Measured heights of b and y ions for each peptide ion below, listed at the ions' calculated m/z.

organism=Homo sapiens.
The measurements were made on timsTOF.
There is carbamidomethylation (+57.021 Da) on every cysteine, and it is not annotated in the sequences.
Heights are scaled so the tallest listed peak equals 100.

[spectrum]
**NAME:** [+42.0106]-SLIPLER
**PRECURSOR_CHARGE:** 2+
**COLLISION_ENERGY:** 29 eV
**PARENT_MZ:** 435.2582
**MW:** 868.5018
243.134 22 b2, 417.246 25 y3, 514.298 100 y4, 566.355 23 b5
627.382 50 y5, 740.466 3 y6

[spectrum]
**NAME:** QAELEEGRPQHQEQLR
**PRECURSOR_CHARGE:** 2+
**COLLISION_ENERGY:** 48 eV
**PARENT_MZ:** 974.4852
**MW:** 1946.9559
416.262 100 y3, 673.363 43 y5, 810.422 53 y6, 913.437 63 b8
1035.533 41 y8

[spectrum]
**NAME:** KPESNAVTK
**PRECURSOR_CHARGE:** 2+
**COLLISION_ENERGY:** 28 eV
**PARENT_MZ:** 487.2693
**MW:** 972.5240
248.160 50 y2, 556.273 14 b5, 619.341 65 y6, 627.310 100 b6
726.378 48 b7, 748.384 46 y7, 827.426 8 b8, 845.436 91 y8

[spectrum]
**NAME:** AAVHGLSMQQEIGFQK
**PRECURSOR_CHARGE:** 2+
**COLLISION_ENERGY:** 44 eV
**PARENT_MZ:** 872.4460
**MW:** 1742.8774
275.171 62 y2, 379.209 78 b4, 422.240 77 y3, 436.230 79 b5
479.261 100 y4, 549.314 64 b6, 592.345 17 y5, 636.346 65 b7
721.388 79 y6, 767.387 20 b8, 895.445 53 b9, 1023.504 10 b10
1152.547 33 b11, 1195.578 27 y10, 1265.631 28 b12

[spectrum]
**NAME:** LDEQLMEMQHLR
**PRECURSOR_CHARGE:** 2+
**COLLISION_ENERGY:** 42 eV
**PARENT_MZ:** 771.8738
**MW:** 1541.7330
358.161 100 b3, 486.219 8 b4, 553.320 48 y4, 599.304 59 b5
684.361 63 y5, 813.404 24 y6, 944.444 61 y7, 1057.528 19 y8

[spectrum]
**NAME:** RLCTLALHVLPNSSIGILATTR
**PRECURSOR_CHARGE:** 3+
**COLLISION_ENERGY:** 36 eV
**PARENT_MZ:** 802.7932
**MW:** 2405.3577
266.139 21 b4^2+, 270.192 17 b2, 448.251 21 y4, 483.271 45 b8^2+
532.805 100 b9^2+, 561.336 26 y5, 589.347 26 b10^2+, 615.346 34 y12^2+
637.874 22 b11^2+, 671.888 11 y13^2+, 674.420 5 y6, 694.895 18 b12^2+
715.392 24 b6, 731.441 34 y7, 828.476 13 b7, 844.525 10 y8
866.980 27 b16^2+, 1018.589 17 y10, 1064.603 16 b9, 1132.632 5 y11
1177.687 26 b10, 1229.685 22 y12, 1342.769 9 y13